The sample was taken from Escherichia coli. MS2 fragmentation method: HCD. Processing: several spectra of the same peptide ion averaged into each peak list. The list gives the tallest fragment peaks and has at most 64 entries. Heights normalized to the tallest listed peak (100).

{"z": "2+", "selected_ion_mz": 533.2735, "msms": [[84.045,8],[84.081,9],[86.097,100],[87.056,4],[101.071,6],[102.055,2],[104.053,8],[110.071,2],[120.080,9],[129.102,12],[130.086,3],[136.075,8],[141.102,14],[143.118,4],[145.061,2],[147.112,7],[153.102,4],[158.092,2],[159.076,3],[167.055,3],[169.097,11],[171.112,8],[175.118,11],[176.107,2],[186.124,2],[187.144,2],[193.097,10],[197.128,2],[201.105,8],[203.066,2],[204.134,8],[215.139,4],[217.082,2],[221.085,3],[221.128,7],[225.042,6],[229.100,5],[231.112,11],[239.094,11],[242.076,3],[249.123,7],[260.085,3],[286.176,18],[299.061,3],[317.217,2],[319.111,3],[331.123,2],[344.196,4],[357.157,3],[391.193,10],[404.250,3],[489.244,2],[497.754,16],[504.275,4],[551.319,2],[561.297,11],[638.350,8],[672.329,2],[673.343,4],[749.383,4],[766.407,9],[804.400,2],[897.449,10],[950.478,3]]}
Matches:
  APMQSFSLGK | 99%
Modified residues: none
Theoretical neutral mass: 1064.5325 Da
Bond coverage: 9 of 9
Source protein: Cytoskeleton protein RodZ (rodZ, P27434)
Position in protein: 95-104
Species: Escherichia coli
Peak identities: 84.05 (imm. Q-NH3), 84.08 (imm. K-NH3), 86.10 (imm. L/I), 101.07 (imm. Q), 104.05 (imm. M), 120.08 (imm. F), 129.10 (y1-H2O), 130.09 (y1-NH3), 141.10 (a2), 143.12 (int LG-CO), 147.11 (y1), 169.10 (b2), 171.11 (int LG), 186.12 (y2-H2O), 201.11 (int PM-CO), 204.13 (y2), 229.10 (int PM), 317.22 (y3), 357.16 (int PMQ), 404.25 (y4), 489.24 (y9-NH3²⁺), 497.75 (y9²⁺), 551.32 (y5), 638.35 (y6), 749.38 (y7-NH3), 766.41 (y7), 897.45 (y8)